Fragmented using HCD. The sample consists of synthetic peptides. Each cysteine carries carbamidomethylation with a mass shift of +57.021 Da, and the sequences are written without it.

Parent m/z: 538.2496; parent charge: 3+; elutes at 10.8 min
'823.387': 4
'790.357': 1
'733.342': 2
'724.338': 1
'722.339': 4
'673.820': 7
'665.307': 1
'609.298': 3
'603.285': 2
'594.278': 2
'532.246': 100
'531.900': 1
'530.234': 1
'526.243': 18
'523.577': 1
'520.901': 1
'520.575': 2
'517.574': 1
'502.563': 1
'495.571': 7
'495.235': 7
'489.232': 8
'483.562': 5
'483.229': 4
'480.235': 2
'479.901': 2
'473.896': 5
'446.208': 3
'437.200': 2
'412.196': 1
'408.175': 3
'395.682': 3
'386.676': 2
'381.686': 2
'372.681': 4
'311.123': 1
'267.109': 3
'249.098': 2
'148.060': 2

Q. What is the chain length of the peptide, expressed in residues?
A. 13 residues in total.

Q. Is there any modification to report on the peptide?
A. None.

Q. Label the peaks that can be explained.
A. 148.060 [y1], 249.098 [b2-H2O], 267.109 [b2], 311.123 [y2], 386.676 [b6-H2O^2], 395.682 [b6^2], 408.175 [y3], 412.196 [y7^2], 437.200 [b7-H2O^2], 446.208 [b7^2], 495.235 [y12^3], 495.571 [y12^3 isotope], 530.234 [b9-H2O^2], 532.246 [parent-H2O^3], 594.278 [b10-H2O^2], 603.285 [b10^2], 609.298 [y10^2], 665.307 [y5], 673.820 [y11^2], 722.339 [y6], 724.338 [b12-H2O^2], 733.342 [b12^2], 790.357 [b6], 823.387 [y7]

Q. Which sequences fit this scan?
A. EHERTHTGEKPYE
Confidence: high, 99%